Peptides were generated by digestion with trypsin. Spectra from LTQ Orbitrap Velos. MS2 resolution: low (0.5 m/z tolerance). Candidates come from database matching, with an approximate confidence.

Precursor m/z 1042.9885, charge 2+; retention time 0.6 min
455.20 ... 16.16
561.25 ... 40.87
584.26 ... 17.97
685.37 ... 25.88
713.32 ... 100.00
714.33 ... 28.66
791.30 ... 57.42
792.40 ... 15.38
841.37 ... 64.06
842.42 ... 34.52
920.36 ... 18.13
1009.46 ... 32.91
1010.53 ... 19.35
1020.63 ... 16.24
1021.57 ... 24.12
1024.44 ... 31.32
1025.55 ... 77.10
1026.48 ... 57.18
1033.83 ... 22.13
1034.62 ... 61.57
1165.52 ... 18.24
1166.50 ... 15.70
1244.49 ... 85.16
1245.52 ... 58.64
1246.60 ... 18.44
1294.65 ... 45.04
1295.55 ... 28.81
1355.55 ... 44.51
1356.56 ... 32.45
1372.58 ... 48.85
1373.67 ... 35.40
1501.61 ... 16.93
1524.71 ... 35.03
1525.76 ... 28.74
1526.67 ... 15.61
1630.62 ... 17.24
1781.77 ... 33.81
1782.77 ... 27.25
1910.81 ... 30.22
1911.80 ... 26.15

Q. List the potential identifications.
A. ALNREEQPVQETEQEER 0.99

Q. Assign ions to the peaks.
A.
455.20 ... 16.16 b4
561.25 ... 40.87 y4
584.26 ... 17.97 b5
685.37 ... 25.88 a6
713.32 ... 100.00 b6
714.33 ... 28.66 b6 13C
791.30 ... 57.42 y6
792.40 ... 15.38 y6 13C
841.37 ... 64.06 b7
842.42 ... 34.52 b7 13C
920.36 ... 18.13 y7
1009.46 ... 32.91 ?
1010.53 ... 19.35 ?
1020.63 ... 16.24 ?
1021.57 ... 24.12 ?
1024.44 ... 31.32 ?
1025.55 ... 77.10 ?
1026.48 ... 57.18 ?
1033.83 ... 22.13 prec-H2O++
1034.62 ... 61.57 ?
1165.52 ... 18.24 b10
1166.50 ... 15.70 b10 13C
1244.49 ... 85.16 y10
1245.52 ... 58.64 y10 13C
1246.60 ... 18.44 ?
1294.65 ... 45.04 b11
1295.55 ... 28.81 b11 13C
1355.55 ... 44.51 y11-NH3
1356.56 ... 32.45 y11-NH3 13C
1372.58 ... 48.85 y11
1373.67 ... 35.40 y11 13C
1501.61 ... 16.93 y12
1524.71 ... 35.03 b13
1525.76 ... 28.74 b13 13C
1526.67 ... 15.61 ?
1630.62 ... 17.24 y13
1781.77 ... 33.81 b15
1782.77 ... 27.25 b15 13C
1910.81 ... 30.22 b16
1911.80 ... 26.15 b16 13C

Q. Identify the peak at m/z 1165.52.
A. m/z 1165.52 corresponds to b10, i.e. the first 10 residues (ALNREEQPVQ), charge 1+.

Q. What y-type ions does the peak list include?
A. y4, y6, y7, y10, y11, y12 and y13.

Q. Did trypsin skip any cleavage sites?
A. 1: after R4.

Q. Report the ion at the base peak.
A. Peak at m/z 713.32, assigned b6: the first 6 residues (ALNREE), charge 1+.